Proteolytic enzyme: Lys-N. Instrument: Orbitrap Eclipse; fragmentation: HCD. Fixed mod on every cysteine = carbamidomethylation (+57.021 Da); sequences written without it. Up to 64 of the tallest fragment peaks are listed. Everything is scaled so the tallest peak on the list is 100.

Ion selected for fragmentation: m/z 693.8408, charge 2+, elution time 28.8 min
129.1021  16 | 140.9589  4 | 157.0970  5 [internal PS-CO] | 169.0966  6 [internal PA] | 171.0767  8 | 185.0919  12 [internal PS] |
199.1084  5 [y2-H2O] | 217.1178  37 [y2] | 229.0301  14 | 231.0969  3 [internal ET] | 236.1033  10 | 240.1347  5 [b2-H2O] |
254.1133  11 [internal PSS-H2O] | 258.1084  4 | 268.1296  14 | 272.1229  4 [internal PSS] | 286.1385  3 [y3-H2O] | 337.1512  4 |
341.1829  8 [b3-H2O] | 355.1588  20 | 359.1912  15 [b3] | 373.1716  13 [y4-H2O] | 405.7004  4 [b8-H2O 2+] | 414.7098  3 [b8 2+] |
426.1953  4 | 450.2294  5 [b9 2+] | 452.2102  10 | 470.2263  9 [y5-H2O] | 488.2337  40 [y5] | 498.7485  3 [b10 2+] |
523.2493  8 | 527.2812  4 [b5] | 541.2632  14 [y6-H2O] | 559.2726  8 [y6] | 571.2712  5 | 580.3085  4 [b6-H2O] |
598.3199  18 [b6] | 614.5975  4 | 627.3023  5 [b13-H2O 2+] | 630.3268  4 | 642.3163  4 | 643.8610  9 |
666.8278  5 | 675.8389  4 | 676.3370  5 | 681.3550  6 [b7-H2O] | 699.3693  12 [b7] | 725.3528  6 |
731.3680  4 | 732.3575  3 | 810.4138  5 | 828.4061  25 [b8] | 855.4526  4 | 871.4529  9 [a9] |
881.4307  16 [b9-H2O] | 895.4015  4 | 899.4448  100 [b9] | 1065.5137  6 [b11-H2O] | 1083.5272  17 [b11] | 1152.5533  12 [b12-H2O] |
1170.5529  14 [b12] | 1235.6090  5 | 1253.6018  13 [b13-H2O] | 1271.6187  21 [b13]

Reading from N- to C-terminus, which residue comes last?
Proline, symbol P.

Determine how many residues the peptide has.
It has 14 residues.

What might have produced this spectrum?
KETPAATEAPSSTP
P(correct): 0.99

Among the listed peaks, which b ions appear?
b3, b5, b6, b7, b8, b9, b10, b11, b12 and b13.